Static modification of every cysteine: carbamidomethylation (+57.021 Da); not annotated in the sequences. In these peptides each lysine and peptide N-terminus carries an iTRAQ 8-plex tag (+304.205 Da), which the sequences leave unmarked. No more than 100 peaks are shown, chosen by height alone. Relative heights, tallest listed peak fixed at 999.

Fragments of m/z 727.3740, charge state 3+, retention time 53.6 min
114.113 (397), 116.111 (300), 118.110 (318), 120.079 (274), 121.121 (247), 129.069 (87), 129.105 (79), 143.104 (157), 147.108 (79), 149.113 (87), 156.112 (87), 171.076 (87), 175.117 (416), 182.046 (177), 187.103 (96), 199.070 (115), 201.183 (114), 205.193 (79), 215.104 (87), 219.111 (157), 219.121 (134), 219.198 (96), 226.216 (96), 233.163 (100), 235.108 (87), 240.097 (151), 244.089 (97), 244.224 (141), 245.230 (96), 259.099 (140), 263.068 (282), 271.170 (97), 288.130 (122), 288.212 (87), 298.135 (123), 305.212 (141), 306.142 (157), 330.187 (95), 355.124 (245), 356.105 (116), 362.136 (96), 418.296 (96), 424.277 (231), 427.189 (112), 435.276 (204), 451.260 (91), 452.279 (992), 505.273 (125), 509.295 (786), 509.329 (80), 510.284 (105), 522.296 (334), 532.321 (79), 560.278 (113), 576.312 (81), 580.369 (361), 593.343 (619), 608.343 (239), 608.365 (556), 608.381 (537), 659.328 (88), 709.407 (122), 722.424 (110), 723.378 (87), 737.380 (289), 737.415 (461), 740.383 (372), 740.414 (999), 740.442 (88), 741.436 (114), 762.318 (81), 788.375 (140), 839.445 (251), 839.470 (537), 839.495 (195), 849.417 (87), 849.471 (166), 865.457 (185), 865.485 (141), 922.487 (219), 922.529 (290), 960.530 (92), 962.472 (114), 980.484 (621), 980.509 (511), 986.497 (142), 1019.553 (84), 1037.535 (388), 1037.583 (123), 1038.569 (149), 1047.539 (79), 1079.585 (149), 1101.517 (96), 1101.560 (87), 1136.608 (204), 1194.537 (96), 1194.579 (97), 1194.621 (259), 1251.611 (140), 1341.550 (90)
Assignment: FGVEQDVDM(ox)VFASFIR 0.99
Calculated monoisotopic mass: 2179.0926 Da
Species: Felis catus
Labelled peaks:
740.414	y6+
452.279	b1+
509.295	b2+
593.343	y5+
608.365	b3+
839.470	y7+
980.509	b6+
737.415	b4+
175.117	y1+
114.113	reporter
1037.535	y9-CH4SO+
580.369	a3+
522.296	y4+
118.110	reporter
116.111	reporter
263.068	int(DM(ox))
121.121	reporter
424.277	a1+
435.276	y3+
1136.608	y10-CH4SO+
306.142	int(FAS)
219.111	int(FA)
1079.585	b7+
986.497	y8+
305.212	intact tag
865.485	b5+
505.273	y4-NH3+
962.472	b6-H2O+
1194.579	b8+
362.136	int(VDM(ox))
215.104	int(DV)
235.108	int(SF)
723.378	y6-NH3+
1101.560	y9+
576.312	y5-NH3+

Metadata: Material from Felis catus was analysed. Conditions of this sample: time: 7 days post-infection. For digestion, trypsin was used. Measured on TripleTOF 5600.